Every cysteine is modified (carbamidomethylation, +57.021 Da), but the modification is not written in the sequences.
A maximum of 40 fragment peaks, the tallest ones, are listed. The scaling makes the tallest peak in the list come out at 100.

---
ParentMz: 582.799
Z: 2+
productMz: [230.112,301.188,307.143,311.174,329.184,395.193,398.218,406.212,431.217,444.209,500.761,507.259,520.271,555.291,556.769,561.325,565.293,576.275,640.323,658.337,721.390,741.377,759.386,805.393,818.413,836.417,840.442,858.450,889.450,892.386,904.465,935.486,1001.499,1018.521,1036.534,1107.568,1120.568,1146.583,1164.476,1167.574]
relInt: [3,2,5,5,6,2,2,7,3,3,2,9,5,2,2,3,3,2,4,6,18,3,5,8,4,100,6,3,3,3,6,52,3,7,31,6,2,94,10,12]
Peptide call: GATVDK(+86.04)TVCK (0.90)
Formula: C48H85N13O18S | Monoisotopic mass: 1163.5856 Da | Share of listed intensity explained: 63% | Organism: Mus musculus | Precursor neutral mass: 1163.583 Da | Residues the ladder does not order: C9-K10
Peak annotations: 230.112: b3+, 301.188: a4+, 307.143: y2+, 311.174: b4-H2O+, 329.184: b4+, 406.212: y3+, 444.209: b5+, 507.259: y4+, 640.323: b6-H2O+, 658.337: b6+, 721.390: y5+, 741.377: b7-H2O+, 759.386: b7+, 818.413: y6-H2O+, 836.417: y6+, 840.442: b8-H2O+, 858.450: b8+, 935.486: y7+, 1018.521: y8-H2O+, 1036.534: y8+, 1107.568: y9+

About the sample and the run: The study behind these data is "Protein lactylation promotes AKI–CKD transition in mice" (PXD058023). Sampled organism(s): Mus musculus. The sample: material: kidney. Digestion was done with trypsin. The mass spectrometer used for acquisition was timsTOF Pro. These are deconvoluted peaks, so an ion of higher charge, the precursor included, can appear at its 1+ m/z.